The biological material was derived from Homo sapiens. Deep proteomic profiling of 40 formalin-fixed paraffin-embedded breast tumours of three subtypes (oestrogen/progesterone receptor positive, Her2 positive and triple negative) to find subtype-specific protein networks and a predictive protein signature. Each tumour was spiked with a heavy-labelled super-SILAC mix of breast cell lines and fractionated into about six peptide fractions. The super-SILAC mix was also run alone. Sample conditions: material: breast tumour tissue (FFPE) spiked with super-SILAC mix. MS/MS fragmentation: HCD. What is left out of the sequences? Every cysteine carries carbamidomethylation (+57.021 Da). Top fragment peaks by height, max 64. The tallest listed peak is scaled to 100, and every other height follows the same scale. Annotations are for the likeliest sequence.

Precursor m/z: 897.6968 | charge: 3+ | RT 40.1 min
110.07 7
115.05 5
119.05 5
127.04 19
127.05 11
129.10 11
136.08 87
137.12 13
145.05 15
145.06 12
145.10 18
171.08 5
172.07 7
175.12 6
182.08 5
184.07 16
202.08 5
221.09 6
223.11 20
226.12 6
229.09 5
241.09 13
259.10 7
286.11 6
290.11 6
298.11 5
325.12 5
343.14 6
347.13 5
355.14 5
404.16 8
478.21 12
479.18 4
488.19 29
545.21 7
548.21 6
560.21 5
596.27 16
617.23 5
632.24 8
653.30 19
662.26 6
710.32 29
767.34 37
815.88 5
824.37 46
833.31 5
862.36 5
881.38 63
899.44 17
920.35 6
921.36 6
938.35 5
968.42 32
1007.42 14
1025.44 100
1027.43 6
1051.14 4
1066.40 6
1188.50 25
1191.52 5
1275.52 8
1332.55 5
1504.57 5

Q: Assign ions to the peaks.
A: 182.08 is y_1+; 596.27 is y_6+; 653.30 is y_7+; 710.32 is y_8+; 767.34 is y_9+; 824.37 is y_10+; 881.38 is y_11+; 968.42 is y_12+; 1025.44 is y_13+; 1188.50 is y_14+; 1275.52 is y_15+; 1332.55 is y_16+; 115.05 is b_2+; 172.07 is b_3+; 229.09 is b_4+; 286.11 is b_5+; 343.14 is b_6+; 938.35 is b_13+; 1007.42 is y_13-H2O+; 325.12 is b_6-H2O+; 488.19 is b_7-H2O+; 545.21 is b_8-H2O+; 632.24 is b_9-H2O+; 833.31 is b_12-H2O+; 920.35 is b_13-H2O+; 127.05 is int. GS-H2O; 145.06 is int. GS; 184.07 is int. GSG-H2O; 202.08 is int. GSG; 221.09 is int. GY; 259.10 is int. GSGG; 136.08 is Imm-Y; 921.36 is b_13-H2O+ 13C

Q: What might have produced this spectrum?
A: GGGGGGYGSGGSSYGSGGGSYGSGGGGGGGRGSY (near certain)